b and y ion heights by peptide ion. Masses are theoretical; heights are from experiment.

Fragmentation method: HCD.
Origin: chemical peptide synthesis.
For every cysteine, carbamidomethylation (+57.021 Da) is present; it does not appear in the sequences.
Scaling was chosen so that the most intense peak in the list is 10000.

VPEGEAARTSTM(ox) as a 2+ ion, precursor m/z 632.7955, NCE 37
  mz: 166.053, int: 2300 [y1]
  mz: 197.128, int: 2100 [b2]
  mz: 267.101, int: 1000 [y2]
  mz: 326.171, int: 600 [b3]
  mz: 354.133, int: 200 [y3]
  mz: 383.193, int: 300 [b4]
  mz: 455.181, int: 300 [y4]
  mz: 512.235, int: 200 [b5]
  mz: 583.272, int: 6899 [b6]
  mz: 611.282, int: 800 [y5]
  mz: 654.309, int: 100 [b7]
  mz: 682.319, int: 2000 [y6]
  mz: 753.356, int: 3799 [y7]
  mz: 810.410, int: 100 [b8]
  mz: 882.399, int: 1400 [y8]
  mz: 939.420, int: 10000 [y9]
  mz: 998.490, int: 100 [b10]
  mz: 1068.463, int: 7300 [y10]
  mz: 1165.515, int: 1000 [y11]

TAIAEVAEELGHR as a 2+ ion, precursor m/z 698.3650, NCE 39
  mz: 173.092, int: 10000 [b2]
  mz: 175.119, int: 7402 [y1]
  mz: 286.176, int: 4299 [b3]
  mz: 312.178, int: 700 [y2]
  mz: 357.213, int: 1200 [b4]
  mz: 369.199, int: 2000 [y3]
  mz: 370.688, int: 100 [y6++]
  mz: 482.283, int: 2800 [y4]
  mz: 486.256, int: 500 [b5]
  mz: 585.324, int: 100 [b6]
  mz: 611.326, int: 1899 [y5]
  mz: 612.323, int: 1600 [y11++]
  mz: 740.369, int: 1500 [y6]
  mz: 811.406, int: 4199 [y7]
  mz: 910.474, int: 2300 [y8]
  mz: 1039.517, int: 1700 [y9]
  mz: 1110.554, int: 2000 [y10]
  mz: 1223.638, int: 100 [y11]

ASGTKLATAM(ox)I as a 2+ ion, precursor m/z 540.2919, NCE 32
  mz: 132.102, int: 2400 [y1]
  mz: 159.076, int: 2700 [b2]
  mz: 279.137, int: 5801 [y2]
  mz: 317.146, int: 900 [b4]
  mz: 350.174, int: 900 [y3]
  mz: 365.708, int: 600 [b8++]
  mz: 401.227, int: 1000 [b9++]
  mz: 445.241, int: 700 [b5]
  mz: 451.222, int: 300 [y4]
  mz: 474.745, int: 400 [b10++]
  mz: 522.259, int: 200 [y5]
  mz: 558.325, int: 2000 [b6]
  mz: 629.362, int: 2900 [b7]
  mz: 635.343, int: 200 [y6]
  mz: 730.409, int: 3999 [b8]
  mz: 763.438, int: 600 [y7]
  mz: 801.446, int: 10000 [b9]
  mz: 864.486, int: 300 [y8]
  mz: 921.507, int: 1100 [y9]
  mz: 948.482, int: 1500 [b10]
  mz: 1008.539, int: 300 [y10]

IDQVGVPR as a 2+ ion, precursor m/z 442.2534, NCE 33
  mz: 175.119, int: 1500 [y1]
  mz: 229.118, int: 1500 [b2]
  mz: 272.172, int: 3501 [y2]
  mz: 357.177, int: 1899 [b3]
  mz: 371.240, int: 500 [y3]
  mz: 428.262, int: 10000 [y4]
  mz: 527.330, int: 5200 [y5]
  mz: 655.389, int: 4099 [y6]
  mz: 770.416, int: 5801 [y7]

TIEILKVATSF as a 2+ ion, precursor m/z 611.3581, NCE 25
  mz: 166.086, int: 2100 [y1]
  mz: 215.139, int: 7202 [b2]
  mz: 253.118, int: 3000 [y2]
  mz: 344.182, int: 3999 [b3]
  mz: 354.166, int: 800 [y3]
  mz: 425.203, int: 300 [y4]
  mz: 457.266, int: 1700 [b4]
  mz: 504.292, int: 300 [y9++]
  mz: 524.271, int: 300 [y5]
  mz: 560.834, int: 200 [y10++]
  mz: 570.350, int: 700 [b5]
  mz: 652.366, int: 2200 [y6]
  mz: 765.451, int: 3601 [y7]
  mz: 797.513, int: 500 [b7]
  mz: 868.550, int: 1000 [b8]
  mz: 878.535, int: 2800 [y8]
  mz: 969.598, int: 1000 [b9]
  mz: 1007.577, int: 10000 [y9]
  mz: 1056.630, int: 400 [b10]

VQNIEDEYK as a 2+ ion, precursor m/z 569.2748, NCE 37
  mz: 147.113, int: 3401 [y1]
  mz: 228.134, int: 10000 [b2]
  mz: 310.176, int: 7998 [y2]
  mz: 342.177, int: 1899 [b3]
  mz: 439.219, int: 2900 [y3]
  mz: 455.261, int: 200 [b4]
  mz: 554.246, int: 5298 [y4]
  mz: 683.288, int: 6299 [y5]
  mz: 796.372, int: 3000 [y6]
  mz: 910.415, int: 6899 [y7]
  mz: 1038.474, int: 500 [y8]

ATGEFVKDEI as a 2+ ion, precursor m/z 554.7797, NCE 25
  mz: 132.102, int: 4600 [y1]
  mz: 173.092, int: 10000 [b2]
  mz: 230.114, int: 300 [b3]
  mz: 261.145, int: 300 [y2]
  mz: 359.156, int: 2900 [b4]
  mz: 375.705, int: 700 [y6++]
  mz: 376.171, int: 400 [y3]
  mz: 424.711, int: 200 [b8++]
  mz: 440.227, int: 200 [y7++]
  mz: 468.737, int: 500 [y8++]
  mz: 489.232, int: 1300 [b9++]
  mz: 504.266, int: 5000 [y4]
  mz: 506.225, int: 1000 [b5]
  mz: 519.261, int: 2200 [y9++]
  mz: 603.335, int: 3701 [y5]
  mz: 605.293, int: 800 [b6]
  mz: 733.388, int: 100 [b7]
  mz: 750.403, int: 5098 [y6]
  mz: 848.415, int: 600 [b8]
  mz: 879.446, int: 1100 [y7]
  mz: 936.467, int: 7900 [y8]
  mz: 977.457, int: 3000 [b9]
  mz: 1037.515, int: 500 [y9]